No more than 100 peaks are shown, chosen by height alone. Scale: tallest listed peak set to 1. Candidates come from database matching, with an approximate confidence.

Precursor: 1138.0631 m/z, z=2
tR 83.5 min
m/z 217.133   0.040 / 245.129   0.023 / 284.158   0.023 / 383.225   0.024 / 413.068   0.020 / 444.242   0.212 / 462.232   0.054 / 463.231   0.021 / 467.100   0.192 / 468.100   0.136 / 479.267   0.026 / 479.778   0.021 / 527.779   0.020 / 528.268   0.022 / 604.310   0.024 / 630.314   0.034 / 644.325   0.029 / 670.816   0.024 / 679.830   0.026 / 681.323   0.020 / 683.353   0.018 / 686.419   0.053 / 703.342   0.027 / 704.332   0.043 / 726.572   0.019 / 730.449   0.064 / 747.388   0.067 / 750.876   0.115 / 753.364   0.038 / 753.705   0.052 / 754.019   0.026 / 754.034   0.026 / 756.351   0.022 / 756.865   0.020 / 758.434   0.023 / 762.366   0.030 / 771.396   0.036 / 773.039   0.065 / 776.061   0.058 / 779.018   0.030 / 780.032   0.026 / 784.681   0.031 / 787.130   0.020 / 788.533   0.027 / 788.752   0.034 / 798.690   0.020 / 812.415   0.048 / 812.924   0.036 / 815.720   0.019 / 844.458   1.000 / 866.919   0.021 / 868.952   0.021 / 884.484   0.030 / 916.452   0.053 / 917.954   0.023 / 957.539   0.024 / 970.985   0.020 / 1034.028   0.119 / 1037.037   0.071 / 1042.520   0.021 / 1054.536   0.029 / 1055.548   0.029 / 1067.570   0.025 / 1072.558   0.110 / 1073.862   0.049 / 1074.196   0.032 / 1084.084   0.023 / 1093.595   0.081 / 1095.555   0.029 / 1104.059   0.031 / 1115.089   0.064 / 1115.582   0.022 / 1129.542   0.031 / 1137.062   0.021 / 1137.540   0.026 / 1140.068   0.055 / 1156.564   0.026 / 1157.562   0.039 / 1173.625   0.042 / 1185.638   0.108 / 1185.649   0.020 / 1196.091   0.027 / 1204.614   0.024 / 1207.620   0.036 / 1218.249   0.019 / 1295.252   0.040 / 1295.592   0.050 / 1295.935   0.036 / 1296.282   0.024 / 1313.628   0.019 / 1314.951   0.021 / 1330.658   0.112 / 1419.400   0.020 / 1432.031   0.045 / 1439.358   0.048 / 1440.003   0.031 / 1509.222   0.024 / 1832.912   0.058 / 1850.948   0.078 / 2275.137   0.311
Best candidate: MLEESIAAGVENFLNNVPEAK
Probability: 0.90
Share of listed intensity explained: 16%
Backbone bonds with an ion: 6 of 20
Source protein: Aspartate--tRNA(Asp) ligase (aspS, A0A1N5TJ42)
Protein's organism: Cuniculiplasma divulgatum
Precursor neutral mass: 2274.112 Da
Matched peaks: 217.13 [a2]; 245.13 [b2]; 444.24 [y4]; 703.34 [b6]; 756.35 [b7-H2O]; 771.40 [y7]; 884.48 [y8]; 1072.56 [y20++]; 1129.54 [prec-NH3++]; 2275.14 [prec]

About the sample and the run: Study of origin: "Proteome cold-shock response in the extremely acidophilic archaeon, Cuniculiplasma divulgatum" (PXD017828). The biological material was derived from Cuniculiplasma divulgatum. Cells bead-beaten in ammonium bicarbonate with protease inhibitors; RapiGest denaturation, DTT/iodoacetamide, overnight trypsin digestion; glycophosphorylase B standard spiked; nanoACQUITY UPLC with SYNAPT G2-Si label-free quantification. Recorded for this sample: strain: S5 (JCM 30642T); material: cells; medium: modified DSMZ medium 88. The digest was prepared with trypsin.